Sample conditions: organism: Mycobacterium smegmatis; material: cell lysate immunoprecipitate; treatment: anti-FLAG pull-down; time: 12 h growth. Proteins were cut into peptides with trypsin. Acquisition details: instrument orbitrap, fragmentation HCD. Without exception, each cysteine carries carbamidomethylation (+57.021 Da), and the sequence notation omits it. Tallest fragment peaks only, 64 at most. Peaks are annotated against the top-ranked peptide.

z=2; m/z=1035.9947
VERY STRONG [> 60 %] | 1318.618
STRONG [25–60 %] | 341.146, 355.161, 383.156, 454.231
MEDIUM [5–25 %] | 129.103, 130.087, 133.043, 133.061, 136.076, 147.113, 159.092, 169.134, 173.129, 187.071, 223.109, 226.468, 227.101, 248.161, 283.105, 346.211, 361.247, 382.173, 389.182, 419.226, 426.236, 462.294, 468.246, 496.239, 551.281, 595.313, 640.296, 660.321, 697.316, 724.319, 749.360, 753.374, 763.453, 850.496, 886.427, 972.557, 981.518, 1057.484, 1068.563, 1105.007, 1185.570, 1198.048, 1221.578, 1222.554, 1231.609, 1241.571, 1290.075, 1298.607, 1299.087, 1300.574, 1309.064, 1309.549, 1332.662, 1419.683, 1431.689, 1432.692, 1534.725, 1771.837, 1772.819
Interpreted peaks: 724.319: y6; 1221.578: y11; 1318.618: y12; 1431.689: y13; 1771.837: y16; 886.427: y16++; 187.071: b2; 640.296: b6; 753.374: b7; 341.146: internal PEN; 454.231: internal IPEN; 551.281: internal PENLP; 595.313: internal PPLTAD; 1432.692: y13 isotope
Leading candidate: DAIPENLPPLTADFAEDKD (more likely than not, 75%)
Precursor neutral mass: 2069.975 Da